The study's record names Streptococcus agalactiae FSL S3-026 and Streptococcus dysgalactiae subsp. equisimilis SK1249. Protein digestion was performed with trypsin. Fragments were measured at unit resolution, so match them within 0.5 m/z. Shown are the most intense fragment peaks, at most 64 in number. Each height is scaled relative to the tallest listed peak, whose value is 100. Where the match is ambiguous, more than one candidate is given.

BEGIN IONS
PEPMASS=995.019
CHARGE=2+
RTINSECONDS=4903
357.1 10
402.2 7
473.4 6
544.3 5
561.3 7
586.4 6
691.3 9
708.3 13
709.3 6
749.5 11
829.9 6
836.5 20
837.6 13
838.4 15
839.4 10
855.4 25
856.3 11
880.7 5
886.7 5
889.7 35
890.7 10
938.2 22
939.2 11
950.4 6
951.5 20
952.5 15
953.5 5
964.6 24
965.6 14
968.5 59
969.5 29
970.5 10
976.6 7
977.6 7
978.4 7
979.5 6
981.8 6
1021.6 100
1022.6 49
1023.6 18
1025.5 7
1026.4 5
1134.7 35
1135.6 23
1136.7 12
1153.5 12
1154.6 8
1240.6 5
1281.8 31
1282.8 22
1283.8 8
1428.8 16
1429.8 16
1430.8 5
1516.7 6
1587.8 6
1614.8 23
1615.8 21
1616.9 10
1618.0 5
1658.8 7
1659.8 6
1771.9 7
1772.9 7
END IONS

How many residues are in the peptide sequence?
Residues: 18.

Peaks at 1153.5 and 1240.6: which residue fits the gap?
Observed difference: 87.1. Matching residue: serine (S). Residue mass: 87.0.

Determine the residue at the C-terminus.
K, that is, lysine.

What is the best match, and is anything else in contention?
{"NPYGEFFIGQSYLAALAK": "90%"}

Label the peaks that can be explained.
402.2 (y4), 473.4 (y5), 586.4 (y6), 749.5 (y7), 836.5 (y8), 964.6 (y9), 1021.6 (y10), 1134.7 (y11), 1281.8 (y12), 1428.8 (y13), 1614.8 (y15), 889.7 (y16 2+), 938.2 (y17 2+), 561.3 (b5), 708.3 (b6), 855.4 (b7), 968.5 (b8), 1025.5 (b9), 1153.5 (b10), 1240.6 (b11), 1516.7 (b13), 1587.8 (b14), 1658.8 (b15), 1771.9 (b16), 357.1 (b3-H2O), 544.3 (b5-NH3), 691.3 (b6-NH3), 838.4 (b7-NH3), 950.4 (b8-H2O), 951.5 (b8-NH3), 709.3 (b6 13C), 837.6 (y8 13C), 839.4 (b7-NH3 13C), 856.3 (b7 13C), 952.5 (b8-NH3 13C), 965.6 (y9 13C), 969.5 (b8 13C), 1022.6 (y10 13C), 1026.4 (b9 13C), 1135.6 (y11 13C), 1154.6 (b10 13C), 1282.8 (y12 13C), 1429.8 (y13 13C), 1615.8 (y15 13C), 1659.8 (b15 13C), 1772.9 (b16 13C)

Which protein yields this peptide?
Transcriptional regulator (NCTC8184_02043, A0A0E1EK88, Streptococcus agalactiae), residues 15 to 32.

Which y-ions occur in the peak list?
y4, y5, y6, y7, y8, y9, y10, y11, y12, y13, y15, y16 and y17.